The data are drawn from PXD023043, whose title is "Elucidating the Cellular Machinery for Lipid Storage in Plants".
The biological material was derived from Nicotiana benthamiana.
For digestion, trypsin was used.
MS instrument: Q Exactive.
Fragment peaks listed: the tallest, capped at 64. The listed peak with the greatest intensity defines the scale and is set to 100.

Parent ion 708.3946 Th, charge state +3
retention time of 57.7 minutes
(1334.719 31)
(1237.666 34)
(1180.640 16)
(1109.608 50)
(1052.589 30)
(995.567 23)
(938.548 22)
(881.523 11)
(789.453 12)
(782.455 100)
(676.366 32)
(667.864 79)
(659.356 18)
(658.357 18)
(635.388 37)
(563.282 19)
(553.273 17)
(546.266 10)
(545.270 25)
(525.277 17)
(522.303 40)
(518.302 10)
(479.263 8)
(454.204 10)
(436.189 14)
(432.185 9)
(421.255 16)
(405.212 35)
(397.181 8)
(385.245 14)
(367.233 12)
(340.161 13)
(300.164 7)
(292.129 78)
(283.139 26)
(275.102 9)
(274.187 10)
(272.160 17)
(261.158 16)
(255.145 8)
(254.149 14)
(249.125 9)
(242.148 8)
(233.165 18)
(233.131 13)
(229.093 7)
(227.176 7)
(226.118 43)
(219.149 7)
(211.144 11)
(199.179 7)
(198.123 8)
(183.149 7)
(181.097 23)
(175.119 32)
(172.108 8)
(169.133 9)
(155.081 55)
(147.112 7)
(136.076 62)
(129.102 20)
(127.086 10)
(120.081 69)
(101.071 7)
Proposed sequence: YQIISAIPGAGGGGVFLTFVR, probability 0.99
Modifications: none
Molecular formula: C100H155N25O26
Theoretical neutral mass: 2122.1575 Da
Mass error: +2.1 ppm
Explained intensity: 82%
Cleavages seen: 18 of 20
Protein match: Proteinase inhibitor (U3MY90)
Protein positions: 60-80
Observed mass: 2122.162 Da
Order not fixed by the main ion series: Y1-Q2, S5-A6
Fragment ions:
782.455 y6
667.864 y14++
292.129 b2
120.081 immonium F
136.076 immonium Y
155.081 int PG
1109.608 y11
226.118 int PGA
522.303 y4
635.388 y5
405.212 b3
1237.666 y13
676.366 b6
175.119 y1
1334.719 y14
1052.589 y10
283.139 int PGAG
995.567 y9
938.548 y8
659.356 y14-NH3++
233.165 int FL-CO
658.357 b6-H2O
272.160 int ISA
1180.640 y12
261.158 int FL
421.255 y3
385.245 int IISA
254.149 int ISA-H2O
340.161 int PGAGG
789.453 b7
881.523 y7
211.144 int IP
127.086 int PG-CO
518.302 b4
274.187 y2
249.125 int TF
275.102 b2-NH3
397.181 int PGAGGG
242.148 int QI
199.179 int II-CO
227.176 int II
229.093 int GGGG
101.071 immonium Q
183.149 int IP-CO